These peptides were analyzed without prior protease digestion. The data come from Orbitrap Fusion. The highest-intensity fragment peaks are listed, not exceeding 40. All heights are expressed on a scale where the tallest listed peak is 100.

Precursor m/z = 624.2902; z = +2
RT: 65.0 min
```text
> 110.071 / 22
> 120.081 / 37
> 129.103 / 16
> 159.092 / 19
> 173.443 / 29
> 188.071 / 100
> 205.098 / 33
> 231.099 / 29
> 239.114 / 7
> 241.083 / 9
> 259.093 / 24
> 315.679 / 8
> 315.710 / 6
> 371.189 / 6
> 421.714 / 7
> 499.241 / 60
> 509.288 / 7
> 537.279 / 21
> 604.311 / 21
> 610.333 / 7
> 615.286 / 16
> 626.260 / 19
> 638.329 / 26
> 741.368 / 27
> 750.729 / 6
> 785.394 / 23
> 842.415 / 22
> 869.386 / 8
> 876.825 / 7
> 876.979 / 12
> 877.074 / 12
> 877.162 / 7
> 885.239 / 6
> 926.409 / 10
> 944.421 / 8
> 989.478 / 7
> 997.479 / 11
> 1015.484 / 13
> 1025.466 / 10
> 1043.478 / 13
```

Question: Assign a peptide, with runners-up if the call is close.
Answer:
  EEFTHKDGVW 99%

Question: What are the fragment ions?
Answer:
* 205.098 = y1 +W
* 604.311 = y5
* 741.368 = y6 +H
* 371.189 = y6 2+
* 842.415 = y7 +T
* 421.714 = y7 2+
* 989.478 = y8 +F
* 259.093 = b2 +EE
* 944.421 = b8
* 1043.478 = b9 +V
* 241.083 = b2-H2O
* 626.260 = b5-H2O
* 869.386 = b7-H2O
* 926.409 = b8-H2O
* 1025.466 = b9-H2O
* 231.099 = a2
* 1015.484 = a9
* 615.286 = precursor-H2O 2+
* 239.114 = int(TH)
* 110.071 = immonium H
* 120.081 = immonium F
* 159.092 = immonium W